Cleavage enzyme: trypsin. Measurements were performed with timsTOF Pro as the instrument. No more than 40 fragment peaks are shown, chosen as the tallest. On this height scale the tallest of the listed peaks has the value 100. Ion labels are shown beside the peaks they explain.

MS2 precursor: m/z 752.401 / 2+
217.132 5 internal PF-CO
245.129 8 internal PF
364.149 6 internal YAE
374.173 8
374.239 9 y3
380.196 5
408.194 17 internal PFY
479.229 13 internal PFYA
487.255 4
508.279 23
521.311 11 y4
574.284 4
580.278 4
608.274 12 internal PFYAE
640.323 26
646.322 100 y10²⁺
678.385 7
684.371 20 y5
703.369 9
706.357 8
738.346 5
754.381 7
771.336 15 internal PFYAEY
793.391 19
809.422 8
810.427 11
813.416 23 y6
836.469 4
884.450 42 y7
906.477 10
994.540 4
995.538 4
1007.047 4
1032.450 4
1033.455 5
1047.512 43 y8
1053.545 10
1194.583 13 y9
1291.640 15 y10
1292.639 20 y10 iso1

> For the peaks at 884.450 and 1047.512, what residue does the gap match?
Gap: 163.062 | Match: tyrosine (Y) | Residue mass: 163.063

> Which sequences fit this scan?
VLPFYAEYFNIK
Probability correct: 99%

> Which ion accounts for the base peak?
The peak at m/z 646.322 is y10²⁺: the last 10 residues (PFYAEYFNIK), charge 2+.

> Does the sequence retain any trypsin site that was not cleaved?
No, none.

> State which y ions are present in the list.
y3, y4, y5, y6, y7, y8, y9 and y10.